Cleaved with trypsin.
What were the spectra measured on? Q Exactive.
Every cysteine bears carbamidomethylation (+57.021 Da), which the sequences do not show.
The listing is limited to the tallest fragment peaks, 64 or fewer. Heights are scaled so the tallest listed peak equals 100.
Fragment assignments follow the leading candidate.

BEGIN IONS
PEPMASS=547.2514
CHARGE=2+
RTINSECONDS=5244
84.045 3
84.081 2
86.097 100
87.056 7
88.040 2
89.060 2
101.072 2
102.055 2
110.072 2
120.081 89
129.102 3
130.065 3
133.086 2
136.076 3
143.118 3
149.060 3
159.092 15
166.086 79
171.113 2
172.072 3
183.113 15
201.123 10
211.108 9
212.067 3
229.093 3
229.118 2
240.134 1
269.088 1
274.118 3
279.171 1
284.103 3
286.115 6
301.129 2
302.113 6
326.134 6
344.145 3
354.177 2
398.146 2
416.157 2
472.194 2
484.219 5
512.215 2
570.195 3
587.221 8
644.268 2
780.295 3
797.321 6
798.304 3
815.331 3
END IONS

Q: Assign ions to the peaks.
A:
84.045 → imm(E-H2O)
86.097 → imm(L/I)
87.056 → imm(N)
88.040 → imm(D)
102.055 → a1
120.081 → imm(F)
143.118 → internal GI-CO
159.092 → imm(W)
166.086 → y1
171.113 → internal GI
172.072 → internal NG
201.123 → a2
211.108 → b2-H2O
229.093 → internal NN
229.118 → b2
274.118 → internal DW-CO
279.171 → y2
286.115 → internal NNG
301.129 → internal WN
302.113 → internal DW
326.134 → b3-H2O
344.145 → b3
416.157 → internal DWN
472.194 → internal WNNG
512.215 → b4-H2O
644.268 → b5
797.321 → b7-H2O
798.304 → b7-NH3
815.331 → b7

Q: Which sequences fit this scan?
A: {"EVDWNNGIF": "confident"}

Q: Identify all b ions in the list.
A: b2, b3, b5 and b7.